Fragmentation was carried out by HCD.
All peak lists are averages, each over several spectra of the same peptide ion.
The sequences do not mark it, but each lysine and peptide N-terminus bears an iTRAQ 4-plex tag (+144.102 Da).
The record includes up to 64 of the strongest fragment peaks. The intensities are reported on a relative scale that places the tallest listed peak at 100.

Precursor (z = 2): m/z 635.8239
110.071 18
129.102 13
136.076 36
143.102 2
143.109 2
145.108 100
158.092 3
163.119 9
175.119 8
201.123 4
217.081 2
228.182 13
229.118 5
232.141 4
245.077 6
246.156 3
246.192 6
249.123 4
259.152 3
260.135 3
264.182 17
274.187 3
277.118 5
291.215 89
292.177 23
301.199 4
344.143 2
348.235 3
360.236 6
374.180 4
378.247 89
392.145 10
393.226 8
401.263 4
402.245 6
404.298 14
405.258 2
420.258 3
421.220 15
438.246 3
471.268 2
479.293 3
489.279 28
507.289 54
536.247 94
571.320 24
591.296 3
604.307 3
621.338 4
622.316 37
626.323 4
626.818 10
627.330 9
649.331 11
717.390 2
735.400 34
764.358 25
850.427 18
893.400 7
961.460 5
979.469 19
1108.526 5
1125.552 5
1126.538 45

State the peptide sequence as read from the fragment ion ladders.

At charge 2+, a precursor m/z of 635.8239 gives a neutral mass of 1269.633 Da.

y fragments, read from the C-terminus, starting with one water and one proton (19.018):
y1 291.215: +272.197 = K(+144.10)
y2 378.247: +87.032 = S
y3 507.289: +129.042 = E
y4 622.316: +115.027 = D
y5 735.400: +113.084 = L/I
y6 850.427: +115.027 = D
y7 979.469: +129.042 = E
Whole peptide (MH+) minus the last y ion: 291.17 = F with the terminal +144.10

b ions, from the N-terminus, starting at a proton (1.007):
b1 292.177: +291.170 = F with the terminal +144.10
b2 421.220: +129.043 = E
b3 536.247: +115.027 = D
b4 649.331: +113.084 = L/I
b5 764.358: +115.027 = D
b6 893.400: +129.042 = E
Last b ion to MH+ minus water: 359.23 = a mass that would fit K(+144.10) + S

The peptide that matches is FEDIDESK, with a calculated mass of 1269.633 Da. The ladders do not distinguish L from I.

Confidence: secure, 99%
Peak annotations: 291.215 y1, 378.247 y2, 507.289 y3, 622.316 y4, 735.400 y5, 850.427 y6, 979.469 y7, 292.177 b1, 421.220 b2, 536.247 b3, 649.331 b4, 764.358 b5, 893.400 b6, 274.187 y1-17, 360.236 y2-18, 489.279 y3-18, 604.307 y4-18, 717.390 y5-18, 961.460 y7-18, 264.182 a1, 393.226 a2, 621.338 a4, 626.818 prec-18(2+), 201.123 int. DI-28, 217.081 int. ES, 229.118 int. DI, 245.077 int. ED, 344.143 int. DID, 145.108 tag ion, 627.330 prec-18(2+) 13C